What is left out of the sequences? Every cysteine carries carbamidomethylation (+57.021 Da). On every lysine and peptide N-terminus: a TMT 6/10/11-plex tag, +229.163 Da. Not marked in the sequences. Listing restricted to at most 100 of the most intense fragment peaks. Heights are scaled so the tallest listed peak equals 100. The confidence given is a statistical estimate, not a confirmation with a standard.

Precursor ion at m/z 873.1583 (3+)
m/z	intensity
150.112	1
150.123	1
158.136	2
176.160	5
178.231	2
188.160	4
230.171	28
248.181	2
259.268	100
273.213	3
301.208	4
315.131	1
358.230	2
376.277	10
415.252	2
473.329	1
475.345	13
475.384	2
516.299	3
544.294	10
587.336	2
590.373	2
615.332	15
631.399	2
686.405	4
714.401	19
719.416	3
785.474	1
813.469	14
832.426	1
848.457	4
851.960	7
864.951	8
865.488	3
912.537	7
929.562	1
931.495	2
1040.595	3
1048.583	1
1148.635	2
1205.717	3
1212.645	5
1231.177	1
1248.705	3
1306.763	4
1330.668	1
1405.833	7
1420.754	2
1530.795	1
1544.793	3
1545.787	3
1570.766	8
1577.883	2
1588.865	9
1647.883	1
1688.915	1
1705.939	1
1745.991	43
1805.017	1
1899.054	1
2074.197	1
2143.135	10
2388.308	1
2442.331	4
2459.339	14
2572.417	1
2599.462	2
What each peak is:
376.277  y1 +K
475.345  y2 +V
590.373  y3 +D
719.416  y4 +E
848.457  y5 +E
1205.717  y6 +K
1306.763  y7 +T
1405.833  y8 +V
1577.883  y10 +GD
1705.939  y11 +Q
1805.017  y12 +V
2074.197  y15 +AVV
301.208  b1 +A
358.230  b2 +G
415.252  b3 +G
544.294  b4 +E
615.332  b5 +A
714.401  b6 +V
813.469  b7 +V
912.537  b8 +V
1040.595  b9 +Q
1212.645  b11 +GD
1899.054  b15
2143.135  b17 +ED
1688.915  y11-NH3
273.213  a1
516.299  a4
587.336  a5
686.405  a6
785.474  a7
315.131  int(GGEA)
230.171  intact tag
Candidate sequences:
  AGGEAVVVQGDVTKEEDVK, very strong, 99%
Formula: C105[13C]12H196N25[15N]3O38; Monoisotopic mass: 2616.4579 Da; Precursor mass error: -1.8 ppm; Bond coverage: 17 of 18; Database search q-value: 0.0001; From protein: Glucose 1-dehydrogenase (gdh, P12310); Precursor neutral mass: 2616.453 Da; Residues the ladder does not order: G10-D11

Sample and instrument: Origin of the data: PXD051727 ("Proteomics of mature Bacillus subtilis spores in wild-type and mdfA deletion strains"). The sample analysed here came from Bacillus subtilis PY79. Experimental condition: strain: PY79; material: mature spores; extract: high pH reversed-phase peptide fraction; fraction: 3. Cleavage enzyme: trypsin. MS instrument: Orbitrap Fusion.